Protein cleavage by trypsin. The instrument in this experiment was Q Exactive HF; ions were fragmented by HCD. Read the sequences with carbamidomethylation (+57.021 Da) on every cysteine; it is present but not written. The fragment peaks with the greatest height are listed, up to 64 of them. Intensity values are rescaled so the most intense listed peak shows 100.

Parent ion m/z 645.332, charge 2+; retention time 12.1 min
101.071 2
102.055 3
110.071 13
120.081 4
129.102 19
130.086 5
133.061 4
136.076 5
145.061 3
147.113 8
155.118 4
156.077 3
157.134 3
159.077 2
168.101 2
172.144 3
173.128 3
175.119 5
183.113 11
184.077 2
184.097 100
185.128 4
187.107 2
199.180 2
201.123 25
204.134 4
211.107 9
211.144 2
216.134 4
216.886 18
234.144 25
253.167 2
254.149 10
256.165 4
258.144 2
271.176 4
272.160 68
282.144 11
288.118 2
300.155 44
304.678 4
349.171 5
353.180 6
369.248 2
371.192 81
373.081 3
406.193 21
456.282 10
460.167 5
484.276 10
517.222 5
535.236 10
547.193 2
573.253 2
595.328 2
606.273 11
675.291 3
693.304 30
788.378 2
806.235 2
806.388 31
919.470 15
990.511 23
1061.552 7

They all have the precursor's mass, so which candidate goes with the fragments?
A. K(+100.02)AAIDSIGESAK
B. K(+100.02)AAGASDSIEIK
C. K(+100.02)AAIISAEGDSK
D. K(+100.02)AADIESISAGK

The answer is C. Number of matched b and y ions: 8 for A, 6 for B, 14 for C and 7 for D.

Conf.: very strong, 99%
Ion assignments: E immonium 102.055, y1-H2O 129.102, y1-NH3 130.086, y1 147.113, internal AI-CO 157.134, internal SA 159.077, internal AI 185.128, a1 201.123, y2-H2O 216.134, y2 234.144, internal AAI 256.165, a2 272.160, b2-H2O 282.144, internal SAE 288.118, b2 300.155, y3 349.171, b3-H2O 353.180, internal AAII 369.248, b3 371.192, y4 406.193, a4 456.282, b4 484.276, y5-H2O 517.222, y5 535.236, y6 606.273, y7-H2O 675.291, y7 693.304, y8-H2O 788.378, y8 806.388, y9 919.470, y10 990.511, y11 1061.552